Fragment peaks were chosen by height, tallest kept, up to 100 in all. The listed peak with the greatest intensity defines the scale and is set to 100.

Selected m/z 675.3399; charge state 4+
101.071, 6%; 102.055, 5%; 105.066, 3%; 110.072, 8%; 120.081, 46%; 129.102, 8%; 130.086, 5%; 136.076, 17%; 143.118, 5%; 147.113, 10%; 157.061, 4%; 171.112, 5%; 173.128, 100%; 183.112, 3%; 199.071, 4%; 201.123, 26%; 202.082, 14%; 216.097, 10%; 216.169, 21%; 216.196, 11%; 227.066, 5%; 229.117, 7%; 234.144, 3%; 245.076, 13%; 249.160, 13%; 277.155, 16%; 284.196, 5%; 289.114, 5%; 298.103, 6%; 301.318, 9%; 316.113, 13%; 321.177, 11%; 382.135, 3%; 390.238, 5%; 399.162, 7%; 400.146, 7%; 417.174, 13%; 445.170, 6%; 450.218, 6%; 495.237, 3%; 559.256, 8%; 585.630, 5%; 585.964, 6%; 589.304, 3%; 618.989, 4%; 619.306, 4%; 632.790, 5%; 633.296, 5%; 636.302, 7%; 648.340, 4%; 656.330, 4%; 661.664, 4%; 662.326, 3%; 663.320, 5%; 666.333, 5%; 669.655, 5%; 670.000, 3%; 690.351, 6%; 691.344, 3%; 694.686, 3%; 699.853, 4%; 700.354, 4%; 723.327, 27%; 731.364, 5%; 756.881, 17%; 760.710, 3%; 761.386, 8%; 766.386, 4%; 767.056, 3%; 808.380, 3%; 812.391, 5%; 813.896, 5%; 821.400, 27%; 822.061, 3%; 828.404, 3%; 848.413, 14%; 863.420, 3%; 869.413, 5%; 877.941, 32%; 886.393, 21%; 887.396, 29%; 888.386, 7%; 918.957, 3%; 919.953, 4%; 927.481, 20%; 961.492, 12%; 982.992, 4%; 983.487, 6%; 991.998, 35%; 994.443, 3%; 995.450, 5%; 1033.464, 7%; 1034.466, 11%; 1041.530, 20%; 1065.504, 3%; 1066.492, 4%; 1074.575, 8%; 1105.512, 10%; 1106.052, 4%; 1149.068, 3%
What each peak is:
* 101.07 = immonium Q
* 102.06 = immonium E
* 110.07 = immonium H
* 129.10 = y1-H2O
* 130.09 = y1-NH3
* 147.11 = y1
* 173.13 = a2
* 183.11 = b2-H2O
* 201.12 = b2
* 289.11 = int. SNS
* 417.17 = int. SNSQ
* 585.63 = y15+++
* 585.96 = y15+++ iso1
* 661.66 = y17+++
* 691.34 = y12-NH3++
* 694.69 = y18+++
* 699.85 = y12++
* 700.35 = y12++ iso1
* 756.88 = y13++
* 766.39 = y20+++
* 812.39 = y14-H2O++
* 821.40 = y14++
* 877.94 = y15++
* 918.96 = y16-NH3++
* 927.48 = y16++
* 982.99 = y17-H2O++
* 983.49 = y17-NH3++
* 992.00 = y17++
* 1041.53 = y18++
* 1149.07 = y20++
Possible peptides: {"SISNSQVEVLENCGHSVVMERPRK": "90%"}
Molecular formula: C111H188N36O38S2; Calculated mass: 2697.3327 Da; Precursor mass error: -0.8 ppm; Protein match: Monoacylglycerol lipase ABHD6 (Abhd6, Q8R2Y0); Position in protein: 292-315; Neutral mass: 2697.330 Da
Probably mixed in: EDAFYSWESSK, charge 2, m/z 674.79; its peaks: y2 234.14, b2 245.08, b3 316.11, y3 321.18, y4 450.22, y6 723.33, y7 886.39, y8 1033.46

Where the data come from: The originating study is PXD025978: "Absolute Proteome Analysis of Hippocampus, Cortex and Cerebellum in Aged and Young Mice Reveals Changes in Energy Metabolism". The biological material was derived from Mus musculus. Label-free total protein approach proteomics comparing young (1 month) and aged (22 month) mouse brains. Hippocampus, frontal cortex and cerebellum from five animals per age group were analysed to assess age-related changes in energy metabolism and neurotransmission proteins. The peptides come from proteins digested with trypsin. Tandem mass spectra were obtained on Q Exactive HF by means of HCD fragmentation.